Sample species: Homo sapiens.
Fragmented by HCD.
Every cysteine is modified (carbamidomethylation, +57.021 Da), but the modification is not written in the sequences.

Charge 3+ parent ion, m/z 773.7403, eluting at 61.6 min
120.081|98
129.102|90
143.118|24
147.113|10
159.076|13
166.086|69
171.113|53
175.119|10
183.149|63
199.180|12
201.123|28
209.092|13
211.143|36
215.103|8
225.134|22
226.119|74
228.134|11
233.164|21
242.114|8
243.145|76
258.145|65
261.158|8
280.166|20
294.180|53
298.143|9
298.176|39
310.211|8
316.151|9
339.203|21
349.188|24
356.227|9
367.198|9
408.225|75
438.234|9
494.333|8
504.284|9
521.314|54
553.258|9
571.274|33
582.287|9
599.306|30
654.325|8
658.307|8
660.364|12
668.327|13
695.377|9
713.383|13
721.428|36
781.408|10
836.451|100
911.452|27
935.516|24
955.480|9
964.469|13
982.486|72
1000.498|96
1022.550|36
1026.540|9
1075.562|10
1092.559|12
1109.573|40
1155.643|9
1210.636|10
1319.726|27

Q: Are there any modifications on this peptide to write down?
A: Modifications to report: none.

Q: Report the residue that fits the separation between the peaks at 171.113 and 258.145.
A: Subtraction gives 87.032, which matches the residue mass of serine (S) (87.032).

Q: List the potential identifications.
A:
- VASPGSTIDTAPLSSVDSLINKF, 99%

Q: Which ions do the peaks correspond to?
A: Imm-F (120.081); a2 (143.118); int. AS (159.076); y1 (166.086); b2 (171.113); int. PL-CO (183.149); int. LS (201.123); int. PL (211.143); int. VD (215.103); int. IN (228.134); int. SPG (242.114); int. NK (243.145); b3 (258.145); y4^2+ (261.158); int. PLS-H2O (280.166); y2 (294.180); int. PLS (298.176); int. DSL (316.151); int. INK (356.227); y3 (408.225); y4-NH3 (504.284); y4 (521.314); int. PGSTID (571.274); b7-H2O (582.287); int. PLSSVD (599.306); y12^2+ (660.364); b8-H2O (695.377); b8 (713.383); y6 (721.428); y7 (836.451); b10-H2O (911.452); y8 (935.516); b11-H2O (982.486); b11 (1000.498); y9 (1022.550); y10-NH3 (1092.559); y10 (1109.573); b13 (1210.636); y12 (1319.726)